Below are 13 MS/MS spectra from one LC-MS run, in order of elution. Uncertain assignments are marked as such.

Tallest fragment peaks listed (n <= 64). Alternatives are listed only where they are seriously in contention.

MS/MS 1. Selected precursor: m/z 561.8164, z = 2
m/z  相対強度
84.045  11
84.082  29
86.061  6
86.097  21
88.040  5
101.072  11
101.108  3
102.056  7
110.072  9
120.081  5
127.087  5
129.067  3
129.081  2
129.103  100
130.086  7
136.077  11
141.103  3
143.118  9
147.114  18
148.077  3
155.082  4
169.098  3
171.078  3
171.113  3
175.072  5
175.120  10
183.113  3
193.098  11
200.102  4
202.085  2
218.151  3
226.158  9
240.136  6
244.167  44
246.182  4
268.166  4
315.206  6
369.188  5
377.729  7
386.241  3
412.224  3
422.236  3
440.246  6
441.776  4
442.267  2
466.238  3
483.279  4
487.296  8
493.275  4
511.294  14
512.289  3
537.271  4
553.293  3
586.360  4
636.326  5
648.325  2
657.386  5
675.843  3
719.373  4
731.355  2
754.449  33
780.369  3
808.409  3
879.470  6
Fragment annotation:
129.103	y1-H2O
244.167	y2
754.449	y8
84.082	K-NH3 immonium
147.114	y1
511.294	internal PAVTAA
84.045	E-H2O immonium
226.158	y2-H2O
487.296	y5
130.086	y1-NH3
377.729	y8++
102.056	a1
240.136	internal AAP
315.206	y3
879.470	b9
369.188	b7++
657.386	y7
636.326	b6
586.360	y6
268.166	internal PAV
441.776	y9++
537.271	b5
719.373	b7-H2O
466.238	b4
386.241	y4
101.108	K immonium
808.409	b8
553.293	parent-NH3++
Likeliest peptide: EE(-18.01)KPAVTAAPK
How sure: 0.45
Next best: E(-18.01)EKPAVTAAPK 0.45
Localization is not certain.

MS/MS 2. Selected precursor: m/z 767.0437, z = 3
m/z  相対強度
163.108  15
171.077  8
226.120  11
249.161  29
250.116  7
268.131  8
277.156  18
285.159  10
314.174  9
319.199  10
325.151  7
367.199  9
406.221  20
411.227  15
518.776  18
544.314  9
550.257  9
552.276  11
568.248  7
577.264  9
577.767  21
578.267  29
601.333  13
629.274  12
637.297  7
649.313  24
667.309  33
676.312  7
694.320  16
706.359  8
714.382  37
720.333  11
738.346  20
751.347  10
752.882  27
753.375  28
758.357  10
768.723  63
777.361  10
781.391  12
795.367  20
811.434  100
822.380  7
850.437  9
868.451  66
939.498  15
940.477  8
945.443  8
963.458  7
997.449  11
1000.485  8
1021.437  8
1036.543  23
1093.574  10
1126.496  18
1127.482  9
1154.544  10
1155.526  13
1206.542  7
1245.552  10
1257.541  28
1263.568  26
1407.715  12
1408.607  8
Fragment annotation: none made
Likeliest peptide: none found

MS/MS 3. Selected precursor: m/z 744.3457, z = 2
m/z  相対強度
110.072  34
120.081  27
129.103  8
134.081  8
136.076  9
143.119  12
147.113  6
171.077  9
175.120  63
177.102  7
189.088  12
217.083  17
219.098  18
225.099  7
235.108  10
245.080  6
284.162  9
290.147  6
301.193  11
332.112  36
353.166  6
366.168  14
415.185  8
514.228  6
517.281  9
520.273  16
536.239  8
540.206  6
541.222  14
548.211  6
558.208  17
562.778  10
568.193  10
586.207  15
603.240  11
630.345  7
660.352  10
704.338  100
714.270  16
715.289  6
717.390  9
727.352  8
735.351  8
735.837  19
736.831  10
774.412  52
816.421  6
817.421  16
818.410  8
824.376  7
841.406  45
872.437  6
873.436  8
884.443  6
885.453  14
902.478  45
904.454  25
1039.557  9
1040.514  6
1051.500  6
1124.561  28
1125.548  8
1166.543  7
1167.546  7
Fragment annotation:
175.120	y1
774.412	y7
902.478	y8
110.072	H immonium
120.081	F immonium
735.837	parent-NH3++
520.273	y9++
714.270	b6
586.207	b5
885.453	y8-NH3
541.222	b10-H2O++
568.193	b5-H2O
517.281	y4
717.390	y6
630.345	y5
290.147	y2
884.443	y8-H2O
Likeliest peptide: C(+39.99)AFSHQGSIQVDR
How sure: 0.65
Next best: anything else 0.35

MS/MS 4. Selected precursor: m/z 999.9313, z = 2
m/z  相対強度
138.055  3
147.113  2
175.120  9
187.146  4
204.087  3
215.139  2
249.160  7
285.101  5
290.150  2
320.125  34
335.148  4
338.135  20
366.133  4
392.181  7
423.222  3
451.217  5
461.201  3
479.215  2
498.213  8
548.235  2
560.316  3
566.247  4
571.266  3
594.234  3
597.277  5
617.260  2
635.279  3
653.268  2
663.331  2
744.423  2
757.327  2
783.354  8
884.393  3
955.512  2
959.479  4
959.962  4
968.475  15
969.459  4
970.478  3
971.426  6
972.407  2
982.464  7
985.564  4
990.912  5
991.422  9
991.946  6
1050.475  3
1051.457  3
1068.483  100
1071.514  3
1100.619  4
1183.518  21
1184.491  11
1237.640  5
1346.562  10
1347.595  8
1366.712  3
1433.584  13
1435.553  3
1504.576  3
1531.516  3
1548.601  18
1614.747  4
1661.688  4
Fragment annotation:
1068.483	y9
320.125	b3-H2O
1183.518	y10
338.135	b3
1548.601	y13
1433.584	y12
1346.562	y11
991.422	parent-NH3++
175.120	y1
498.213	y3
783.354	y6
392.181	internal YID
971.426	y8
597.277	y4
451.217	b4
990.912	parent-H2O++
566.247	b5
335.148	y2
1661.688	y14
1051.457	y9-NH3
635.279	b6-H2O
1050.475	y9-H2O
423.222	a4
884.393	y7
479.215	internal SYID
548.235	b5-H2O
653.268	b6
Likeliest peptide: SSYIDSYDPSTGEVYC(+57.02)R
How sure: 0.99

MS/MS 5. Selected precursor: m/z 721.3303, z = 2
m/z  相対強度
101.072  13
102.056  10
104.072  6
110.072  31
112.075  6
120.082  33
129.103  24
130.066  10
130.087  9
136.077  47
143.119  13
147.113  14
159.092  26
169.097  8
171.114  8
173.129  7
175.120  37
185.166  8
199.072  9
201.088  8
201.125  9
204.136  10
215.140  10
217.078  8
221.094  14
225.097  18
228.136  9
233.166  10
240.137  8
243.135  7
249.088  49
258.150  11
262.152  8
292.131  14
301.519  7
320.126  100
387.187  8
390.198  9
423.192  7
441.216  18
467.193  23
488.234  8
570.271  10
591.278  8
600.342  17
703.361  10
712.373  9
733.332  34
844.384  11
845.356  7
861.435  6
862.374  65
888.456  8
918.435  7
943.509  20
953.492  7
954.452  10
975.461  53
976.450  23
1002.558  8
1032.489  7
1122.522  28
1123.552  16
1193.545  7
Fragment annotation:
320.126	b3
862.374	y6
975.461	y7
249.088	b2
136.077	Y immonium
175.120	y1
733.332	y5
120.082	F immonium
110.072	H immonium
1122.522	y8
467.193	b4
441.216	y3
221.094	a2
292.131	a3
570.271	y4
102.056	E immonium
215.140	internal IE-CO
488.234	y7++
243.135	internal IE
845.356	y6-NH3
Likeliest peptide: (+27.99)-GYAFIEYEHER
How sure: 0.85
Next best: anything else 0.15

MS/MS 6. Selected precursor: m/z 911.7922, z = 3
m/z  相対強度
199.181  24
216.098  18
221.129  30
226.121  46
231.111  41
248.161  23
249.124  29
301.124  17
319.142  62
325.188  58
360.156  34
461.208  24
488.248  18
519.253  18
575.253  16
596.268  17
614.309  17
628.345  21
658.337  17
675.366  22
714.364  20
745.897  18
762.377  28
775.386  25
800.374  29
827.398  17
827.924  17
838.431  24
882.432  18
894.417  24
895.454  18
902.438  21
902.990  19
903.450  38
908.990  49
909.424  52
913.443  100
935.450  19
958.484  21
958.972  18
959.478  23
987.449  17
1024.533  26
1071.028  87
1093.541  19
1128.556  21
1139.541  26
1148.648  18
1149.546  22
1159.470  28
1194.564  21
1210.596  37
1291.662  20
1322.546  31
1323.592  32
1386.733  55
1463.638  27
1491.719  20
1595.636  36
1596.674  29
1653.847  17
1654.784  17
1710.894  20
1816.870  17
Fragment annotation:
1071.028	y18++
319.142	y2
325.188	internal PQV
231.111	b2-H2O
360.156	b3-H2O
221.129	a2
249.124	b2
461.208	b4-H2O
1149.546	b20-H2O++
958.484	y16++
1291.662	y11
935.450	y8
519.253	y4
488.248	internal PQVY
745.897	y13++
1653.847	y14
1816.870	y15
575.253	b5-H2O
Likeliest peptide: FTETNPQVYYQASLRPYGVTVYH
How sure: 0.90

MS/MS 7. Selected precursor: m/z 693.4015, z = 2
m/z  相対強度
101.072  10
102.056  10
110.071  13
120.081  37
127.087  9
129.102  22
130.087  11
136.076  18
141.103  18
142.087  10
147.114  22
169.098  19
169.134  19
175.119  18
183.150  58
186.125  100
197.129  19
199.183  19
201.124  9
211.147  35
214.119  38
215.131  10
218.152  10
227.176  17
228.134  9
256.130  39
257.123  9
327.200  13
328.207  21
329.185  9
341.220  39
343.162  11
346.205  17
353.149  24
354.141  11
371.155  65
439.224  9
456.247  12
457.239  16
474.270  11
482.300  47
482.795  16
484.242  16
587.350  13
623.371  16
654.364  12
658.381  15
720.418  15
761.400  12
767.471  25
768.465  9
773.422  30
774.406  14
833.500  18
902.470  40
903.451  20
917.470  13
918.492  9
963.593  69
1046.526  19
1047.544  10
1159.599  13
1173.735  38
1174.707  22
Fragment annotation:
120.081	F immonium
1046.526	y8
199.183	a2
175.119	y1
227.176	b2
917.470	y7
1159.599	y9
761.400	y6
102.056	E immonium
Likeliest peptide: LLIEK(+27.99)FIDNPR
How sure: 0.40
Next best: anything else 0.60

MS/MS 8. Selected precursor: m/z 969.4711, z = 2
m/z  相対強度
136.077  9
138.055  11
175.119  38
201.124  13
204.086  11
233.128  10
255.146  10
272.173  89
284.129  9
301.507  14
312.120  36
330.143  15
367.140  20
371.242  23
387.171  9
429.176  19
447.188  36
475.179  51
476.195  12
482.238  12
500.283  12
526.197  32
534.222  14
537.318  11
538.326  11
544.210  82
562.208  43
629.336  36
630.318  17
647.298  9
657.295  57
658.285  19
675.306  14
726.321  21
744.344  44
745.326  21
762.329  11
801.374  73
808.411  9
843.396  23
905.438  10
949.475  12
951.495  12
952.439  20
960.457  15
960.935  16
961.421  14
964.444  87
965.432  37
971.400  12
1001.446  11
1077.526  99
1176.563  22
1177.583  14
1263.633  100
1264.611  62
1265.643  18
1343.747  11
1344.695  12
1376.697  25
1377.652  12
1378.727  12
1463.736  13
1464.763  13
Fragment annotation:
1263.633	y11
1077.526	y9
272.173	y2
964.444	y8
544.210	b5-H2O
801.374	y7
657.295	b6-H2O
475.179	b4
744.344	y6
562.208	b5
175.119	y1
447.188	a4
312.120	b3
629.336	y5
1376.697	y12
371.242	y3
843.396	b8-H2O
1176.563	b11-H2O
960.935	parent-NH3++
960.457	parent-H2O++
534.222	a5
675.306	b6
1463.736	y13
201.124	internal SI
500.283	y4
762.329	b7
255.146	y2-NH3
136.077	Y immonium
284.129	a3
Likeliest peptide: (+27.99)-EGPYSISVLYGDEEVPR
How sure: 0.90

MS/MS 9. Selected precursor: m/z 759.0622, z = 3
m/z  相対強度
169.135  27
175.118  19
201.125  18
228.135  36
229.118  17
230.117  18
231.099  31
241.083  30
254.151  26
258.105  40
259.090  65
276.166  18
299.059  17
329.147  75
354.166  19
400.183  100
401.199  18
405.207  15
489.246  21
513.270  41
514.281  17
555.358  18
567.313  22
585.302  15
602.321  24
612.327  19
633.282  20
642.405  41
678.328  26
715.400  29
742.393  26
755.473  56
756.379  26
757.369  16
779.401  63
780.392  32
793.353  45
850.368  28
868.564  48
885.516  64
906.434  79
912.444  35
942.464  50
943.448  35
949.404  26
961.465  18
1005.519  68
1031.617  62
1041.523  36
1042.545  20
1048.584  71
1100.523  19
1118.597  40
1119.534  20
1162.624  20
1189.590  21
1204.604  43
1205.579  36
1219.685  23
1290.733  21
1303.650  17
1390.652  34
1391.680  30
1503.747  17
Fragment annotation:
259.090	b2
779.401	y6
942.464	y7
1204.604	y9
1041.523	y8
231.099	a2
241.083	b2-H2O
567.313	y4
354.166	b3-H2O
1303.650	y10
1503.747	y12
Likeliest peptide: EEIFGPVLSVYVYPDDK(+14.02)YK
How sure: 0.30
Next best: EEIFGPVLSVYVYPDD(+14.02)KYK 0.05; anything else 0.65
Localization is not certain.

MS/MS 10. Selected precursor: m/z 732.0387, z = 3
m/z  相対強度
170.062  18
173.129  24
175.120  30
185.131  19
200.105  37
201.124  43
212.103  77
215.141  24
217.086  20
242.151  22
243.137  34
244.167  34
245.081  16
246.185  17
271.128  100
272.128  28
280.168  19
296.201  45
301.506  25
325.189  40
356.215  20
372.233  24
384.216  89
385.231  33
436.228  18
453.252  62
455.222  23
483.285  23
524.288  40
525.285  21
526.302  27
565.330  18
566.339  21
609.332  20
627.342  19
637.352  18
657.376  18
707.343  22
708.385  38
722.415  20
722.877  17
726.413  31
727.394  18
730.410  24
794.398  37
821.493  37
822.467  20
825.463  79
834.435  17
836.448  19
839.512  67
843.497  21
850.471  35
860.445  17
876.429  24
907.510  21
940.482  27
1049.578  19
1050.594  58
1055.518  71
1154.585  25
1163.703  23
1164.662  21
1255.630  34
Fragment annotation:
271.128	b2
384.216	b3
825.463	y7
1055.518	y9
1255.630	y11
243.137	a2
272.128	internal VGD
940.482	y8
1154.585	y10
483.285	b4
356.215	a3
565.330	y5
246.185	y2
Likeliest peptide: (+27.99)-EILVGDVGQTVDDPYATFVK
How sure: 0.85
Next best: anything else 0.15

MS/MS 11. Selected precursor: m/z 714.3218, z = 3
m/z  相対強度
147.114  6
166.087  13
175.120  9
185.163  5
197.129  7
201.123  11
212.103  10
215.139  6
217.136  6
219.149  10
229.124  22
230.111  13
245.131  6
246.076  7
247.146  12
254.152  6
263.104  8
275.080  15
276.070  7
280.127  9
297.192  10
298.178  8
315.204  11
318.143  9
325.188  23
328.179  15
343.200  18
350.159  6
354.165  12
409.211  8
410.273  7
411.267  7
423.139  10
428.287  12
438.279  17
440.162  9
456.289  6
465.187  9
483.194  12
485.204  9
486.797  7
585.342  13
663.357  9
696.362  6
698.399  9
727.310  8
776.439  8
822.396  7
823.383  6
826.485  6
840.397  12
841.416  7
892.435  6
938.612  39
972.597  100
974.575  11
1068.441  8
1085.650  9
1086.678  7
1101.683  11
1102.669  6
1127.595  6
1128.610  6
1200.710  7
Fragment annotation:
166.087	y1
840.397	b7
483.194	b4
423.139	y3-NH3
280.127	y2
318.143	b3-H2O
465.187	b4-H2O
440.162	y3
263.104	y2-NH3
727.310	b6
822.396	b7-H2O
Likeliest peptide: FSTM(+15.99)PFLFC(+57.02)NINNVC(+57.02)NF
How sure: 0.90

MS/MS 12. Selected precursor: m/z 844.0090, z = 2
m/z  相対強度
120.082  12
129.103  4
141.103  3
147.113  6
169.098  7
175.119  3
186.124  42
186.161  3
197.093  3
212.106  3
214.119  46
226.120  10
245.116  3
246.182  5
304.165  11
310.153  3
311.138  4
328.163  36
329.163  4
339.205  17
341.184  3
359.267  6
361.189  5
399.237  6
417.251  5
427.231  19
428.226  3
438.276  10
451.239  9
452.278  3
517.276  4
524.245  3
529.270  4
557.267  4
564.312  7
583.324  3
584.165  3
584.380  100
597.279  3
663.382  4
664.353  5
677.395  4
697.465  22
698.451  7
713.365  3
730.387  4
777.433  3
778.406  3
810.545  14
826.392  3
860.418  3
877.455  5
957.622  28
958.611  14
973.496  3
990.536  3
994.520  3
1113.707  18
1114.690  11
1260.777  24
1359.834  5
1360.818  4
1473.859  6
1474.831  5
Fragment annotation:
584.380	y5
214.119	b2
186.124	a2
328.163	b3
957.622	y8
1260.777	y10
697.465	y6
427.231	b4
1113.707	y9
339.205	internal IPQ
810.545	y7
120.082	F immonium
304.165	internal FK(+27.99)
438.276	internal PQIV
226.120	internal PQ
451.239	internal FK(+27.99)F
147.113	y1
399.237	a4
359.267	y3
877.455	b7
1359.834	y11
361.189	internal NVF
246.182	y2
417.251	internal K(+27.99)FI
517.276	internal NVFK(+27.99)
730.387	b6
129.103	y1-H2O
311.138	b3-NH3
557.267	b5-NH3
990.536	b8
713.365	b6-NH3
197.093	b2-NH3
310.153	b3-H2O
Likeliest peptide: NVNVFK(+27.99)FIIPQIVK
How sure: 0.90

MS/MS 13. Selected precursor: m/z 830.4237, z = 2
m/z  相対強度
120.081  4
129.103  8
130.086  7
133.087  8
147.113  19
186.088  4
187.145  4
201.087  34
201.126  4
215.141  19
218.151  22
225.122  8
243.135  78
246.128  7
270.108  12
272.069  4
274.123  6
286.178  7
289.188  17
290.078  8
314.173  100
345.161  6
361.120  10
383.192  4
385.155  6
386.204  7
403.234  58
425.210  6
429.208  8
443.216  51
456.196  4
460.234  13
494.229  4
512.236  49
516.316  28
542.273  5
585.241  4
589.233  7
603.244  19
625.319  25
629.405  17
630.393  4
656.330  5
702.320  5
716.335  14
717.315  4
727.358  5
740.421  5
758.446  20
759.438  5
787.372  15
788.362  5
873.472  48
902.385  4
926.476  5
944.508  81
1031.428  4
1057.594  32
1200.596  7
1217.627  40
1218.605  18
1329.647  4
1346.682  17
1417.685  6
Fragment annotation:
314.173	b3
944.508	y9
243.135	b2
403.234	y4
443.216	b4
873.472	y8
1217.627	y11
201.087	internal AE
1057.594	y10
516.316	y5
218.151	y2
758.446	y7
147.113	y1
603.244	b5
215.141	a2
289.188	y3
629.405	y6
1346.682	y12
787.372	b7
716.335	b6
361.120	internal AEC(+57.02)
129.103	y1-H2O
225.122	b2-H2O
1200.596	y11-NH3
386.204	y4-NH3
246.128	internal C(+57.02)L-CO
130.086	y1-NH3
286.178	a3
345.161	internal C(+57.02)LA
425.210	b4-H2O
274.123	internal C(+57.02)L
1329.647	y12-NH3
902.385	b8
186.088	internal NA
585.241	b5-H2O
1031.428	b9
201.126	y2-NH3
Likeliest peptide: (+27.99)-TIAEC(+57.02)LADELINAAK
How sure: 0.90

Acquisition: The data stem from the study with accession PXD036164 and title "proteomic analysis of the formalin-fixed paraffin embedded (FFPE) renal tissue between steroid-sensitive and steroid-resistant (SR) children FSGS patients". The analysed material came from Homo sapiens. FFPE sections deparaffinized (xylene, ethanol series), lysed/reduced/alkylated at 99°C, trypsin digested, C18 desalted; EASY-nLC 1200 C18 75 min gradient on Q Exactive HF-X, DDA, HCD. Sample details: material: kidney biopsy, formalin-fixed paraffin-embedded; clinical group: focal segmental glomerulosclerosis (children). Proteins were digested with trypsin. Dissociation method: HCD.